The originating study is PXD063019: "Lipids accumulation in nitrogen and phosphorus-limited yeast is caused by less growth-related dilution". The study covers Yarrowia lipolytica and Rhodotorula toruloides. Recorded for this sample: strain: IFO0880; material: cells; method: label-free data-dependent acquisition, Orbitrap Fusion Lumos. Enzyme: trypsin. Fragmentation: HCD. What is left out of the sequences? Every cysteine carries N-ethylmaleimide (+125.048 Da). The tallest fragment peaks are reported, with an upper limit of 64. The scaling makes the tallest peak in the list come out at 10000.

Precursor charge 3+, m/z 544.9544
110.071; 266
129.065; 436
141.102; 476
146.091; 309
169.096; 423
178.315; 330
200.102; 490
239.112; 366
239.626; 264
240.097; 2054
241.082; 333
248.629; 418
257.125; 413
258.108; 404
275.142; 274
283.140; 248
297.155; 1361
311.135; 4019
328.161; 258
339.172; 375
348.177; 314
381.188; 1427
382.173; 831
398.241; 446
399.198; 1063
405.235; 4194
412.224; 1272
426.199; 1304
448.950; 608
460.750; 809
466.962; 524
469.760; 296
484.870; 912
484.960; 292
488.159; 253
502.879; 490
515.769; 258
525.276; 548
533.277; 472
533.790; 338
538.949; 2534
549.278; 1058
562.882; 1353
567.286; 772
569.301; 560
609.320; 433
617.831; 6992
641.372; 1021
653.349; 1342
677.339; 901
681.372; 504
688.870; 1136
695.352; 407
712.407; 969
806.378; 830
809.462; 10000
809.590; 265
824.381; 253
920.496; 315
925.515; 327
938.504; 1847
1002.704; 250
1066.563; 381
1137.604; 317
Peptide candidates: {"QQAAPAQEPASRPPGK": 0.99}
Elemental formula: C69H113N23O23; Monoisotopic mass: 1631.8380 Da; Precursor error: +2.1 ppm; Matched intensity: 83%; Cleavages seen: 10 of 15; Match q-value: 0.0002; Measured neutral mass: 1631.841 Da
Identified fragments: 141.102 (int(AP-CO)) | 169.096 (int(AP)) | 200.102 (int(QA)) | 239.112 (b2-H2O) | 240.097 (b2-NH3) | 257.125 (b2) | 258.108 (int(QE)) | 297.155 (int(PAQ)) | 311.135 (b3-NH3) | 328.161 (b3) | 381.188 (b4-H2O) | 382.173 (b4-NH3) | 398.241 (y4) | 399.198 (b4) | 405.235 (y8²⁺) | 426.199 (int(PAQE)) | 460.750 (y9-H2O²⁺) | 469.760 (y9²⁺) | 525.276 (y10-NH3²⁺) | 533.790 (y10²⁺) | 538.949 (parent-H2O³⁺) | 549.278 (b6-H2O) | 567.286 (b6) | 569.301 (y11²⁺) | 609.320 (y12-NH3²⁺) | 617.831 (y12²⁺) | 641.372 (y6) | 653.349 (y13²⁺) | 677.339 (b7-H2O) | 688.870 (y14²⁺) | 695.352 (b7) | 712.407 (y7) | 806.378 (b8-H2O) | 809.462 (y8) | 824.381 (b8) | 920.496 (y9-H2O) | 938.504 (y9) | 1066.563 (y10) | 1137.604 (y11)